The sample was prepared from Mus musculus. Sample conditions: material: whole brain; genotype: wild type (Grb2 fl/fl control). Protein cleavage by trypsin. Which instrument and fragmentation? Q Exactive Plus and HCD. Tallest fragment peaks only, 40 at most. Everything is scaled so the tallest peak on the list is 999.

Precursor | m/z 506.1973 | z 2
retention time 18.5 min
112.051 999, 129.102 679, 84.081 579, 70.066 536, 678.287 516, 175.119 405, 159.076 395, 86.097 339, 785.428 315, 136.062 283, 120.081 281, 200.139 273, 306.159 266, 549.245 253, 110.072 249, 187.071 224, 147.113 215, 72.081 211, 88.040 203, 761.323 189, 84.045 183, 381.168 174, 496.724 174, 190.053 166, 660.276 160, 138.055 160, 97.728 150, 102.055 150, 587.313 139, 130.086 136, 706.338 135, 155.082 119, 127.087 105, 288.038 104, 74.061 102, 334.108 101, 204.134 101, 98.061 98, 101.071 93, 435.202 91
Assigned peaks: 175.119 is y1 +R, 306.159 is y2 +M, 435.202 is y3 +E, 549.245 is y4 +N, 678.287 is y5 +E, 187.071 is b2 +DA, 334.108 is b3 +M[+15.9949], 660.276 is y5-H2O, 761.323 is y6-CH4SO, 88.040 is a1, 159.076 is a2, 84.045 is E-H2O immonium, 102.055 is E immonium
Top hit: DAM[+15.9949]ENEMR
Confidence in the match: high, 99%
Close rivals: none found
Mass error: +0.3 ppm
Explained intensity: 31%
Cleavages seen: 6 of 7
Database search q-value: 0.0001
Observed mass: 1010.380 Da
Order not fixed by the main ion series: D1-A2